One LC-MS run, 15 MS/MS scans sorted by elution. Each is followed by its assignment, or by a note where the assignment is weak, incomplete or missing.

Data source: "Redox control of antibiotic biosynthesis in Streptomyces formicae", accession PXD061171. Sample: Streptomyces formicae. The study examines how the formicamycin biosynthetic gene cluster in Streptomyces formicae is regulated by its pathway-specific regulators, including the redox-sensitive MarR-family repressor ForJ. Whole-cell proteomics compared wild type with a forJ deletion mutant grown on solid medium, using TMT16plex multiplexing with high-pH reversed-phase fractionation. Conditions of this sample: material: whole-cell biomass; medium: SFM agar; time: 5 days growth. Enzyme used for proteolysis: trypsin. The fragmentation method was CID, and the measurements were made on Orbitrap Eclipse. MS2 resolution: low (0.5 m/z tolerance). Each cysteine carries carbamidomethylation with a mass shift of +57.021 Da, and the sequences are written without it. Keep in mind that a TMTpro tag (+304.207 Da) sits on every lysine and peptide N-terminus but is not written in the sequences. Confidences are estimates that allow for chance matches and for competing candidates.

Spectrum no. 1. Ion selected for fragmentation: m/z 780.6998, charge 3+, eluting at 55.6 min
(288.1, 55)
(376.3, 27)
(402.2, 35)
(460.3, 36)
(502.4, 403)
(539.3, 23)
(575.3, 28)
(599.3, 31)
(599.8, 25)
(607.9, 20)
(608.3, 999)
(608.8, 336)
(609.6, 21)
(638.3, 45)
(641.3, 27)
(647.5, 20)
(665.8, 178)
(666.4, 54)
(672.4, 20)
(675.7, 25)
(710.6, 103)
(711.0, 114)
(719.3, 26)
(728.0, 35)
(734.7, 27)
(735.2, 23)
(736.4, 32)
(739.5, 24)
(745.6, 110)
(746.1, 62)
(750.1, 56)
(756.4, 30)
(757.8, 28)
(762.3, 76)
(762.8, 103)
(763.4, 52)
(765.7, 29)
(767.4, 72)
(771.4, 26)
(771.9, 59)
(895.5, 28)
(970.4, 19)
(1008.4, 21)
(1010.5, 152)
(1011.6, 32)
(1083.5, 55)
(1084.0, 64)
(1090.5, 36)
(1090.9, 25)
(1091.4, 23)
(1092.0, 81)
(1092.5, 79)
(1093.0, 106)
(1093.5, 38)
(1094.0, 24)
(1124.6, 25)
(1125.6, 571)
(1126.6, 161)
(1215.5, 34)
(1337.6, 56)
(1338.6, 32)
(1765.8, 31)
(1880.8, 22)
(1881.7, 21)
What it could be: unassigned

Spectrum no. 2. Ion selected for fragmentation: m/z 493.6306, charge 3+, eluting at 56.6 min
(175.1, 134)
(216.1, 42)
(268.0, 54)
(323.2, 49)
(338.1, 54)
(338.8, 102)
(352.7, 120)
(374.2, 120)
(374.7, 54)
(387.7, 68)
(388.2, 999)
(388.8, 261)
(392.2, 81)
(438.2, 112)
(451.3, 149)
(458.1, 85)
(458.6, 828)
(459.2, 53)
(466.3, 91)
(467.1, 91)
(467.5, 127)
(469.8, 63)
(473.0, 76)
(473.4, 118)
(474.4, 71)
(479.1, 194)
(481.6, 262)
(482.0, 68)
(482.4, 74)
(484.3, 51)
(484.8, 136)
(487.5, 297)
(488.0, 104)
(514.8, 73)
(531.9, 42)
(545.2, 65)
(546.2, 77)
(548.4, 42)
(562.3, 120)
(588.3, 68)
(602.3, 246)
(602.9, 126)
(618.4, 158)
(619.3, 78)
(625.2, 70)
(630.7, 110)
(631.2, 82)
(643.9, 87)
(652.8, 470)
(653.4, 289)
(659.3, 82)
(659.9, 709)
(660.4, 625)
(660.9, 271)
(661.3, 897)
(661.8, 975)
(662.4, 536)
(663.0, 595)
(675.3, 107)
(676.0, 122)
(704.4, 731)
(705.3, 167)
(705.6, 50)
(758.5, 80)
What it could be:
#1 SVAGRPFALTR (speculative, 35%)
#2 TARAAVGPYIR (speculative, 30%)
Marked peaks (first sequence): 175.1 is y1, 352.7 is y6++, 388.2 is b5++, 392.2 is b1, 488.0 is precursor-H2O+++, 562.3 is b3, 602.3 is b9++, 643.9 is b10-H2O++, 652.8 is b10++, 704.4 is y6, 705.3 is y6 M+1

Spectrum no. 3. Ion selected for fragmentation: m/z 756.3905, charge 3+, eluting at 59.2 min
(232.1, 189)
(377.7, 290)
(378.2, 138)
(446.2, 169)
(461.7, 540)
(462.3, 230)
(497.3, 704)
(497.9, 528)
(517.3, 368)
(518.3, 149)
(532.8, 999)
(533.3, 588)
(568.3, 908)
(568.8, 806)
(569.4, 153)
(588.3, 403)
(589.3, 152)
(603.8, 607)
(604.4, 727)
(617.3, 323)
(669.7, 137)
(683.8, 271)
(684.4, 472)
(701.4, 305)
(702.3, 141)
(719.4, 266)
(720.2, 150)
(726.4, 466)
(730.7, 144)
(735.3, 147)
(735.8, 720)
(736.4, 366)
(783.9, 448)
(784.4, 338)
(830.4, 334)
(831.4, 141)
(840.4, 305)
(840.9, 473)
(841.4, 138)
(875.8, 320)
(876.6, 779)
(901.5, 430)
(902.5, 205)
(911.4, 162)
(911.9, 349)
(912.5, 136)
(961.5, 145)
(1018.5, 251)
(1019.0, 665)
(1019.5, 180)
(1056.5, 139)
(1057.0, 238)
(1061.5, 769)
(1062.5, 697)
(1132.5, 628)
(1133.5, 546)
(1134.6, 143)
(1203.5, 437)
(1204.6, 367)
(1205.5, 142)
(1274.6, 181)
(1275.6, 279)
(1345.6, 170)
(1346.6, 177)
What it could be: not identified

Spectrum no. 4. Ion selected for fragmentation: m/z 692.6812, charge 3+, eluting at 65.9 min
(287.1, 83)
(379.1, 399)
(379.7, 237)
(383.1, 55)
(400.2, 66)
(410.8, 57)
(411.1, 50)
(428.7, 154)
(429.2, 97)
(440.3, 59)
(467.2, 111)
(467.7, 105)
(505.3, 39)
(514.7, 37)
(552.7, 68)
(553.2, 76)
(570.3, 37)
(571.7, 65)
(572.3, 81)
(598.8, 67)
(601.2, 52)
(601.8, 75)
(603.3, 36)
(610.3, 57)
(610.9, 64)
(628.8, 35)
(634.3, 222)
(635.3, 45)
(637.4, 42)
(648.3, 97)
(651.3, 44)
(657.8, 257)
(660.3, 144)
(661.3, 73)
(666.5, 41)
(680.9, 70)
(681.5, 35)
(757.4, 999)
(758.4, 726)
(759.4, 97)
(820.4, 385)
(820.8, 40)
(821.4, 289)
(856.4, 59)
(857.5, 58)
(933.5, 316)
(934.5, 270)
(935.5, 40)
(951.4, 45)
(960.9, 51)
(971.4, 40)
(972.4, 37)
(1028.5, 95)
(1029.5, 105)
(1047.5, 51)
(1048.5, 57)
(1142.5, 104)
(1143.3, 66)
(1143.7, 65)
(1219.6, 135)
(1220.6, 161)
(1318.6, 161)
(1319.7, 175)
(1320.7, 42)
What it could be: unidentified

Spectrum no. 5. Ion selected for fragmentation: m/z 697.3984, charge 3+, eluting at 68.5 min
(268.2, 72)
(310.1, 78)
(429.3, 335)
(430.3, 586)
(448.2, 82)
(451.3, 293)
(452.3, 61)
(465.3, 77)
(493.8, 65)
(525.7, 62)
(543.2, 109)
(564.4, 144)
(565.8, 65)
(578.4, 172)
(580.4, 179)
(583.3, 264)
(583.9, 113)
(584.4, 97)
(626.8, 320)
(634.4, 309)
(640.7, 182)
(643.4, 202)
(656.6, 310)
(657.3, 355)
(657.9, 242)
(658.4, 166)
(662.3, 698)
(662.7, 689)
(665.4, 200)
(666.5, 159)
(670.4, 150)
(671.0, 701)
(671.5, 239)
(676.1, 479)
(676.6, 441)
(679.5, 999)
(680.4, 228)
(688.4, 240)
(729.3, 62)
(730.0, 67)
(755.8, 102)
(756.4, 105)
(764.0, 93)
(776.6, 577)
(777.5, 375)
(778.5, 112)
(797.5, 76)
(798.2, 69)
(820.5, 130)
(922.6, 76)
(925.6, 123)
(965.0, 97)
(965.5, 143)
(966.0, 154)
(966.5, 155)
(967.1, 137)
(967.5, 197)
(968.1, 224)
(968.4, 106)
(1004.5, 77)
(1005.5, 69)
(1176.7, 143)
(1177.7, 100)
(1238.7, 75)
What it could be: no confident match

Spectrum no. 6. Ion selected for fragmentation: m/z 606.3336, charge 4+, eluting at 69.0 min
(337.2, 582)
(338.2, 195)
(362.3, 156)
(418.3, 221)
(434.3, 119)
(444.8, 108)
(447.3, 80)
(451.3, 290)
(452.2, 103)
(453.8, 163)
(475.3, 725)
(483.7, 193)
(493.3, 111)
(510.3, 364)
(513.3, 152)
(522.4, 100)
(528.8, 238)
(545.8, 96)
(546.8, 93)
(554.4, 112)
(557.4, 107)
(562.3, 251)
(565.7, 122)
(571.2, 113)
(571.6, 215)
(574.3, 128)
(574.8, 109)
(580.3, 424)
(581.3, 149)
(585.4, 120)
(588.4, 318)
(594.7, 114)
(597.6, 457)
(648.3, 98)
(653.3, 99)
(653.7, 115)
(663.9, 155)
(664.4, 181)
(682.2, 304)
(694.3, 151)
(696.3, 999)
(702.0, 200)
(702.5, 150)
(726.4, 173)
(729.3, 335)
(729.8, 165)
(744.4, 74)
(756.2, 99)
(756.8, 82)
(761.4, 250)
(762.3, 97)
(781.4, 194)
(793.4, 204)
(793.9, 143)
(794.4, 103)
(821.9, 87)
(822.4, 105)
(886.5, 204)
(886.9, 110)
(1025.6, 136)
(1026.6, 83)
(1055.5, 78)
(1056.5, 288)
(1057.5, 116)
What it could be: no reliable match

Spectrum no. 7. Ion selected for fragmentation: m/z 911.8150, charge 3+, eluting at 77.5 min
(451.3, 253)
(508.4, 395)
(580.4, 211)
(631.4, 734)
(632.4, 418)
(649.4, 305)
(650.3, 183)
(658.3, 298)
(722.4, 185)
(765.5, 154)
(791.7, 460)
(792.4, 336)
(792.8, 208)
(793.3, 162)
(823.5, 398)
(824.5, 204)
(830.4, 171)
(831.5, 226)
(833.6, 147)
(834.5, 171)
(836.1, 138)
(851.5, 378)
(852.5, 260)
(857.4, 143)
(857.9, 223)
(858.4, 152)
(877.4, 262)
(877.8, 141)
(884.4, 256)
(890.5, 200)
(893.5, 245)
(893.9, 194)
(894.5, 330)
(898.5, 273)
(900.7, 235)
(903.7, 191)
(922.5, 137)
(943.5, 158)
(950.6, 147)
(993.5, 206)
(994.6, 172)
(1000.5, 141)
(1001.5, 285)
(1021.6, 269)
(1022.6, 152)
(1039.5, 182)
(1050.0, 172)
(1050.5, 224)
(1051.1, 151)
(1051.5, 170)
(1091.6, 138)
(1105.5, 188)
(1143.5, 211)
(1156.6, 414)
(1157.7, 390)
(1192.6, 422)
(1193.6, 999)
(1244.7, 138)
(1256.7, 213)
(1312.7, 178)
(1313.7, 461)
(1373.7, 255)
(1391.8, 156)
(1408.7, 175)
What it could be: unknown

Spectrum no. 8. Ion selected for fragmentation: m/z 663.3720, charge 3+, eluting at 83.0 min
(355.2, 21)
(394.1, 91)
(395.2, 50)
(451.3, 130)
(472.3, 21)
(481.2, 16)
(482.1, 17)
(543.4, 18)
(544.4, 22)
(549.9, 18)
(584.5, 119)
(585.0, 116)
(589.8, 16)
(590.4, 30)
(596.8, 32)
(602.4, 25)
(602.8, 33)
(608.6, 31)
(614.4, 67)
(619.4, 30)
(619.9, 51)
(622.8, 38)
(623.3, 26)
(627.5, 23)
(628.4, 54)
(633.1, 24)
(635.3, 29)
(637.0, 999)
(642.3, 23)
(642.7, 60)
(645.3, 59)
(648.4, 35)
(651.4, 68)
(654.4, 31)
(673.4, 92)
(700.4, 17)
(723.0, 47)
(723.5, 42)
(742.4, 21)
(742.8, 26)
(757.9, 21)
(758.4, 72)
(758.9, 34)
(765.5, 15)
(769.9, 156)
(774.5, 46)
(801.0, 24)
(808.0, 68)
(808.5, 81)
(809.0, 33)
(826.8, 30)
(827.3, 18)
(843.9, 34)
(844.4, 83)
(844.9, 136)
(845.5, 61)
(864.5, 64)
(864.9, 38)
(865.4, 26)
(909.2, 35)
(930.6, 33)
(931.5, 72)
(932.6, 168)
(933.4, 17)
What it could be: unknown

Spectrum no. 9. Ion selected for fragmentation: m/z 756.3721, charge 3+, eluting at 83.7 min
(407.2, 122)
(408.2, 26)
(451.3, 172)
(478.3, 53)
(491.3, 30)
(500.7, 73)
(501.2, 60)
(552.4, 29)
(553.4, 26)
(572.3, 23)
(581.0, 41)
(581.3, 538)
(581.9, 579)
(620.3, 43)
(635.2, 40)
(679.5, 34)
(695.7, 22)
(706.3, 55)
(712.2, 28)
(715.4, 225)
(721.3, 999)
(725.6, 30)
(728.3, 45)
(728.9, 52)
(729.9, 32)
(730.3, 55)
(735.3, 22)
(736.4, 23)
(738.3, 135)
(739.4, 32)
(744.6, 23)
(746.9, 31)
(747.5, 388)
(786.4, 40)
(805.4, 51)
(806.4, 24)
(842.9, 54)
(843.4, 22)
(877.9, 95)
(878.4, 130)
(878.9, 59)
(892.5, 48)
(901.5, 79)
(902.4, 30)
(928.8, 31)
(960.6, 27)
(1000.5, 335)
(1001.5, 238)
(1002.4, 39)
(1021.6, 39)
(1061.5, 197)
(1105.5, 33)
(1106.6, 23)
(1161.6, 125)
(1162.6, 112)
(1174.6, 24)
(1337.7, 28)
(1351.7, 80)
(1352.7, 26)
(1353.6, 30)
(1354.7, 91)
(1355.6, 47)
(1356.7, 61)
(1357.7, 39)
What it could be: not identified

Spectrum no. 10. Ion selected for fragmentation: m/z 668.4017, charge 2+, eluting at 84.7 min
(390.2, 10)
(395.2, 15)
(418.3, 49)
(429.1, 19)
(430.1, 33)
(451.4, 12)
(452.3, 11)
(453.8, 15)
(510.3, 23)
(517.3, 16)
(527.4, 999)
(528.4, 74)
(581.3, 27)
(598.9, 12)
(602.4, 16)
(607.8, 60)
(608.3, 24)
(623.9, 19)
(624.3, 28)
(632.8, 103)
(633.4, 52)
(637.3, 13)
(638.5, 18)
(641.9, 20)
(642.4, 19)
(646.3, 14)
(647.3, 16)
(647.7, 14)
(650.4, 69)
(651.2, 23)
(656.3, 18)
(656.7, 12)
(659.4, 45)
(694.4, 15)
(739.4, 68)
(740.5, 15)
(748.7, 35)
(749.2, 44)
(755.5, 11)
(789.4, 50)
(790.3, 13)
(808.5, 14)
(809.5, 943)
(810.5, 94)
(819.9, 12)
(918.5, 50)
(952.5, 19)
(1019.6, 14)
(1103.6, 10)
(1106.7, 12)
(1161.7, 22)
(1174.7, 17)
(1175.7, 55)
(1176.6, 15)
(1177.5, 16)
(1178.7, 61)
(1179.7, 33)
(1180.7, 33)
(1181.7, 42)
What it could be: unidentified

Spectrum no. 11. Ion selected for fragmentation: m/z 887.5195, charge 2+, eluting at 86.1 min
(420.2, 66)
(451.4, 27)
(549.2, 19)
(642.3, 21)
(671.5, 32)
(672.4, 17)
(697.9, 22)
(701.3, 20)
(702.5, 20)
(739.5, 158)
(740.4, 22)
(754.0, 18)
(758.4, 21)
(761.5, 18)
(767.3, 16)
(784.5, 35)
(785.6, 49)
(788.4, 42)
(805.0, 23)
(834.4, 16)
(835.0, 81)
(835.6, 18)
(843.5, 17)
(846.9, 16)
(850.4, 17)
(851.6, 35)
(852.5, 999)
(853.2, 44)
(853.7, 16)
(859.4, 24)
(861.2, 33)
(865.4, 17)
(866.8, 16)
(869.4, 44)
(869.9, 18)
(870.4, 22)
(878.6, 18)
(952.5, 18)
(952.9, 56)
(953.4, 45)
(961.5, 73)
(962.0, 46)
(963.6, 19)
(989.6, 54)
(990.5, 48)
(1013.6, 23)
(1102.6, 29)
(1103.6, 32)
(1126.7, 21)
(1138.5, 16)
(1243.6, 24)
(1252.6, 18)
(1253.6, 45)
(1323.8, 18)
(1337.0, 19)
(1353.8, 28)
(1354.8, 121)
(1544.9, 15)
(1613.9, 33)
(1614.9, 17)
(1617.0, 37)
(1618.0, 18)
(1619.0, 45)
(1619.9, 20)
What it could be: not identified

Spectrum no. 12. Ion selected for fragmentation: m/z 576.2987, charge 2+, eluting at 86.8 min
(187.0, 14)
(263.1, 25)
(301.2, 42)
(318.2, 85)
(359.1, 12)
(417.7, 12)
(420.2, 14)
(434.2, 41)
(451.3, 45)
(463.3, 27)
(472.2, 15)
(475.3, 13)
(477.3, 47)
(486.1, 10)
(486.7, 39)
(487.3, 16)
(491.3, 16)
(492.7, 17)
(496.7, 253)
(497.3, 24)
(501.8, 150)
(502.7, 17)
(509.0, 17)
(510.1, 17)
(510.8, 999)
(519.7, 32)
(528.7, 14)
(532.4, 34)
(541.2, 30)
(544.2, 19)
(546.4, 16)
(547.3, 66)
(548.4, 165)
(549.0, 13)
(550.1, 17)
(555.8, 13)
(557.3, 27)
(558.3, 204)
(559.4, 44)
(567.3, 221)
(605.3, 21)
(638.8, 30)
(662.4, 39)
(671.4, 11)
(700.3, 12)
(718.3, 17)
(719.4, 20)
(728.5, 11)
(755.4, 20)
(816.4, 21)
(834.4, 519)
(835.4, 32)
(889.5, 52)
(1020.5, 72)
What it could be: no peptide assigned

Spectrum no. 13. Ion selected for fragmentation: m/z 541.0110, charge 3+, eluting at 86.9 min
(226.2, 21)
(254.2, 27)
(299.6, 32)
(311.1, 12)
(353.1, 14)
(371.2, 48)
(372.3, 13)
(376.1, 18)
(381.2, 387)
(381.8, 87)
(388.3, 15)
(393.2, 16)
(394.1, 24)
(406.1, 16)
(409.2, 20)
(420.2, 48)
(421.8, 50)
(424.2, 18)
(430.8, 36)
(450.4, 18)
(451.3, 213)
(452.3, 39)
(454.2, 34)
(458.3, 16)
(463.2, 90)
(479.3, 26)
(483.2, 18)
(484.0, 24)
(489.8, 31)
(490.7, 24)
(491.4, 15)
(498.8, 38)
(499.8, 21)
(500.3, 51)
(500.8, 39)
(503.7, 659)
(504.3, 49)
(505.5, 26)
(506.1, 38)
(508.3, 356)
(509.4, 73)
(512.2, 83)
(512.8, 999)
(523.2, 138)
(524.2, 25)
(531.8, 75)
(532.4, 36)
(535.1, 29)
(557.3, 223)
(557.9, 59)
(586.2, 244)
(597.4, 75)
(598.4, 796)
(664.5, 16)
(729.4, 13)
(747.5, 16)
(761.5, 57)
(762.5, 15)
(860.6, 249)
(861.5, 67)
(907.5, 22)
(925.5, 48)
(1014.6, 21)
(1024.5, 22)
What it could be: none found

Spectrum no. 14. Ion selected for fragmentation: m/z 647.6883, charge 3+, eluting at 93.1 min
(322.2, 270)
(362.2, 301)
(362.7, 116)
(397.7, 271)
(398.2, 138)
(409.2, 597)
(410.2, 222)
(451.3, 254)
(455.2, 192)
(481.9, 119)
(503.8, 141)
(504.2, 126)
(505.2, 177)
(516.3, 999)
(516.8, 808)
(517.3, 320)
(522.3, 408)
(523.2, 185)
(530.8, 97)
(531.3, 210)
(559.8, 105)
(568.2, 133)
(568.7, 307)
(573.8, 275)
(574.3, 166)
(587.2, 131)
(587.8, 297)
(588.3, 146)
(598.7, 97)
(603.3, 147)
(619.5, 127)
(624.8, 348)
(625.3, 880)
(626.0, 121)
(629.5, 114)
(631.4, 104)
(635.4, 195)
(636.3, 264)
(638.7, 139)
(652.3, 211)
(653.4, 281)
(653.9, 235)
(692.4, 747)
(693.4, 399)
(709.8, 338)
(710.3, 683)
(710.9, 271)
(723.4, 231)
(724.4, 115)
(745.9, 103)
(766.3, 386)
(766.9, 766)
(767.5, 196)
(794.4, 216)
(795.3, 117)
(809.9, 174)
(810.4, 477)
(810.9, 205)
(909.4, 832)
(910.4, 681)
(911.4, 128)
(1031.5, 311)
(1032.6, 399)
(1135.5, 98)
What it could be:
#1 EAFAADPELGIISFR isolated at M+1 (good, 90%)
Modifications: only the fixed ones
Elemental formula: C83[13C]7H139N19[15N]2O26
Matched intensity: 52%
Order not fixed by the main ion series: E1-A2, F14-R15
Marked peaks: 322.2 is y2, 409.2 is y3, 410.2 is y3 M+1, 503.8 is b7++, 505.2 is b2, 516.3 is y9++, 522.3 is y4, 523.2 is y4 M+1, 568.7 is b8++, 573.8 is y10++, 625.3 is b9++, 635.4 is y5, 652.3 is b3, 653.4 is b10++, 692.4 is y6, 693.4 is y6 M+1, 710.3 is b11++, 723.4 is b4, 724.4 is b4 M+1, 766.3 is b12++, 794.4 is b5, 795.3 is b5 M+1, 810.4 is b13++, 909.4 is b6, 1031.5 is y9, 1135.5 is b8

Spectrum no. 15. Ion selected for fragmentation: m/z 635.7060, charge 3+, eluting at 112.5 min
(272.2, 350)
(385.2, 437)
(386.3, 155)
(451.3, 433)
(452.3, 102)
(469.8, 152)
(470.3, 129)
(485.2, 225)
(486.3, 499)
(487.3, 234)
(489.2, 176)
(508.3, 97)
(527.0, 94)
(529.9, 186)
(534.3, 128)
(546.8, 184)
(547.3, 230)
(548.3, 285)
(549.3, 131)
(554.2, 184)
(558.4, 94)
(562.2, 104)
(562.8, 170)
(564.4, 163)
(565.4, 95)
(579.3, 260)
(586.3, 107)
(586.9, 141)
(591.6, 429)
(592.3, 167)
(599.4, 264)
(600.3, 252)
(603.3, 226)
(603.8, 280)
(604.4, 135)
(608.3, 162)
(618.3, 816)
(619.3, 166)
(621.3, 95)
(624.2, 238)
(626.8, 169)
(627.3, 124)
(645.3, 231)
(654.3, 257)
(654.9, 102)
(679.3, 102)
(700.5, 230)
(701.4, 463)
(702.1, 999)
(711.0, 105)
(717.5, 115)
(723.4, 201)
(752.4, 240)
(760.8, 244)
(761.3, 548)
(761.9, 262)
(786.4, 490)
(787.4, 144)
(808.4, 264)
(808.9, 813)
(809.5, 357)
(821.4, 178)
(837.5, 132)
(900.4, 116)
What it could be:
#1 VLSLMDELTLTLPR (good, 90%)
Modifications: only the fixed ones
Elemental formula: C79[13C]7H150N18[15N]2O25S
Matched intensity: 22%
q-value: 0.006
Order not fixed by the main ion series: V1-L4, M5-E7, P13-R14
Marked peaks: 272.2 is y2, 385.2 is y3, 386.3 is y3 M+1, 486.3 is y4, 546.8 is b7++, 599.4 is y5, 603.3 is b8++, 700.5 is y6, 701.4 is b10-H2O++, 717.5 is b4, 761.3 is b11++